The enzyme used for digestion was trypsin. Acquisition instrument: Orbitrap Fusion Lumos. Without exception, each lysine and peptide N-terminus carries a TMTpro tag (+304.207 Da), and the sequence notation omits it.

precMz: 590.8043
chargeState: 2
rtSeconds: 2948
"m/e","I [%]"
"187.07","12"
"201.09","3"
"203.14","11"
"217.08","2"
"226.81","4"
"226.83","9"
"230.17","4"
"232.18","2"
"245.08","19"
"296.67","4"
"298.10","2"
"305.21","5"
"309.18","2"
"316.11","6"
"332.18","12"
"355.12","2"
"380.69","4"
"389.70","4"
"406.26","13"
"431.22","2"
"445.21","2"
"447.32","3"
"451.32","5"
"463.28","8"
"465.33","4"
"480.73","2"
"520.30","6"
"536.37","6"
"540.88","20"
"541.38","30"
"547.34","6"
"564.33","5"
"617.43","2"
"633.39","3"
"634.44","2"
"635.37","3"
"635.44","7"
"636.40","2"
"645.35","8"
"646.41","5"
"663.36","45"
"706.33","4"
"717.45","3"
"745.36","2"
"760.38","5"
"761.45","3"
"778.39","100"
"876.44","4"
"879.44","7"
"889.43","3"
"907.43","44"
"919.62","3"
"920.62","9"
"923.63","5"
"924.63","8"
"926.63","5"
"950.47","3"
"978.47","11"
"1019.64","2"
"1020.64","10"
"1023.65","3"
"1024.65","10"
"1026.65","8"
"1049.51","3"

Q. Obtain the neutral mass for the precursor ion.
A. Taking the proton mass 1.00728 off the m/z and then multiplying by 2 gives 1179.594 Da.

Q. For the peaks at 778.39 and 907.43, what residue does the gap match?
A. Gap of 129.04 observed, consistent with residue mass 129.04 for glutamate (E).

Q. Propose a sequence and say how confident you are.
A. TGEADEAAL
Estimated probability: 99%

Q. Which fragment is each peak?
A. [(187.07, "internal-GE"), (201.09, "internal-EA"), (203.14, "y2"), (217.08, "internal-DE-CO"), (245.08, "internal-DE"), (298.10, "internal-EAD-H2O"), (305.21, "whole tag"), (316.11, "internal-EAD"), (406.26, "b1"), (463.28, "b2"), (564.33, "a3"), (635.37, "a4"), (645.35, "b4-H2O"), (663.36, "b4"), (760.38, "b5-H2O"), (778.39, "b5"), (879.44, "a6"), (889.43, "b6-H2O"), (907.43, "b6"), (950.47, "a7"), (978.47, "b7"), (1049.51, "b8")]